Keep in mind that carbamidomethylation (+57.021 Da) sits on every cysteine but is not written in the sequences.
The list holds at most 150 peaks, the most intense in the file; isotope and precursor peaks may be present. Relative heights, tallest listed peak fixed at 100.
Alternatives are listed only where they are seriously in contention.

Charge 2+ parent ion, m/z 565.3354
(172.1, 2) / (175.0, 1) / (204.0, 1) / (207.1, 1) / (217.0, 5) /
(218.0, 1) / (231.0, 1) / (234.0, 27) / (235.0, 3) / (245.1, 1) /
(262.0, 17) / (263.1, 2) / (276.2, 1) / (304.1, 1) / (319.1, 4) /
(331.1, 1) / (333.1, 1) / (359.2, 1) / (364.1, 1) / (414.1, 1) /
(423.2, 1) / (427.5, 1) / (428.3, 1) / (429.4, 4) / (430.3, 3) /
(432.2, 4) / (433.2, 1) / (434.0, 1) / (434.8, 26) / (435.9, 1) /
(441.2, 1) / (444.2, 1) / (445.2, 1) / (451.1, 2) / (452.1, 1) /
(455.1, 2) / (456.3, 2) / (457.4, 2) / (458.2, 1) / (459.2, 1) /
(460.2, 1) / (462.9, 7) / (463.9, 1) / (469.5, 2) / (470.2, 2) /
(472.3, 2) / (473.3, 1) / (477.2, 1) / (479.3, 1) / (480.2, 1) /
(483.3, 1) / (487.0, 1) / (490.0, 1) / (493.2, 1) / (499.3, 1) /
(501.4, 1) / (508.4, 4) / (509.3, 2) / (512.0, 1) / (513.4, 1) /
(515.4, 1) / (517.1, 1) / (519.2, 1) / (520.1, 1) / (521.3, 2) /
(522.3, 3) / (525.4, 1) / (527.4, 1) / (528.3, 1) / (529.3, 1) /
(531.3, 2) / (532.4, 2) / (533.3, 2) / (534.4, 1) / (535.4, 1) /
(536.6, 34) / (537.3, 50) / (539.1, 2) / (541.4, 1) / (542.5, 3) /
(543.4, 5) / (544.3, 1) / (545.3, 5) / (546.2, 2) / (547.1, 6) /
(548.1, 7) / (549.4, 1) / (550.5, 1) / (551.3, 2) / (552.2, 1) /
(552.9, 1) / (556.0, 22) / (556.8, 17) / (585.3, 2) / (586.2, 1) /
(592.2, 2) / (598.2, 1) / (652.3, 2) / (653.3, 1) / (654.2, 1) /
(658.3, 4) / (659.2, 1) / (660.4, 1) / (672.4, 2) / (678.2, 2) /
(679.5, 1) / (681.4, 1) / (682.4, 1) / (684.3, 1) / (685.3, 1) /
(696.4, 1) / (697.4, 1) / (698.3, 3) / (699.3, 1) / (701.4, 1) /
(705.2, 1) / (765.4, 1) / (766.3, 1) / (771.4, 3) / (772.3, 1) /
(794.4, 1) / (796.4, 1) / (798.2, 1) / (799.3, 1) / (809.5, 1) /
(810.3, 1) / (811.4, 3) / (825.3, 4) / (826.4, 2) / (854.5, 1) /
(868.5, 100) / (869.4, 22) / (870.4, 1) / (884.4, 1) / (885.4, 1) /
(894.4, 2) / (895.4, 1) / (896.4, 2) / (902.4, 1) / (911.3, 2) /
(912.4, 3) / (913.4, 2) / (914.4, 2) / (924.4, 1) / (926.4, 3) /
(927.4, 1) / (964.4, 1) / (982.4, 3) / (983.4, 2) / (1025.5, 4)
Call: NFPIILIDGK, very strong
Mods: none
Calculated mass: 1128.6543 Da
Error: +1.7 ppm
Backbone bonds with an ion: 8 of 9
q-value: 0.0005
Stretches of unproven order: G9-K10
Fragment assignments:
* 234.0 = a2
* 262.0 = b2
* 319.1 = y3
* 432.2 = y4
* 433.2 = y4 isotope
* 434.8 = y8++
* 472.3 = b4
* 473.3 = b4 isotope
* 508.4 = y9++
* 545.3 = y5
* 546.2 = y5 isotope
* 556.0 = prec-H2O++
* 658.3 = y6
* 659.2 = y6 isotope
* 698.3 = b6
* 699.3 = b6 isotope
* 771.4 = y7
* 772.3 = y7 isotope
* 811.4 = b7
* 868.5 = y8
* 869.4 = y8 isotope
* 926.4 = b8
* 927.4 = b8 isotope

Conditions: Conditions of this sample: run type: standard; material: synthetic tryptic peptide pool. Instrument = Orbitrap Fusion ETD; fragmentation = CID. MS2 resolution: low (0.5 m/z tolerance). The peptides are synthetic standards.